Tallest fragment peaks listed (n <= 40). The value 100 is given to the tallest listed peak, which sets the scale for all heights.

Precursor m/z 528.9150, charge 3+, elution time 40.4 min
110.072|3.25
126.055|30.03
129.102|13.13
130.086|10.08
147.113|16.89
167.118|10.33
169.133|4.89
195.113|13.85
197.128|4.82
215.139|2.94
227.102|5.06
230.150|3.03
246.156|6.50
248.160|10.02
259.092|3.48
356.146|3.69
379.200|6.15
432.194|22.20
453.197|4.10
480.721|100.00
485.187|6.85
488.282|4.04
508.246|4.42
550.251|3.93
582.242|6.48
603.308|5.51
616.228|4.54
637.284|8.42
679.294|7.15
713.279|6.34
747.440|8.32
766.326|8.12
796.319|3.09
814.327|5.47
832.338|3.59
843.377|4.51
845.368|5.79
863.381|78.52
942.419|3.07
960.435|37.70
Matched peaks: 246.156 -> y2+, 845.368 -> b7+, 603.308 -> y5+, 843.377 -> y7+, 488.282 -> y4+, 110.072 -> H immonium
Proposed peptide: QELEEICHDLEAR
Match confidence: 70%
Other possibilities: another sequence or form (confidence 30%)

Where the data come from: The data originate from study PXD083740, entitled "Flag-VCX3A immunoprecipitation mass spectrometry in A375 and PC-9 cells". The sample comes from Homo sapiens. The sample: material: nuclear extract; genotype: doxycycline-inducible 3xFlag-VCX3A; extract: anti-Flag immunoprecipitate. Protein digestion was performed with trypsin. The instrument in this experiment was Q Exactive HF; ions were fragmented by HCD.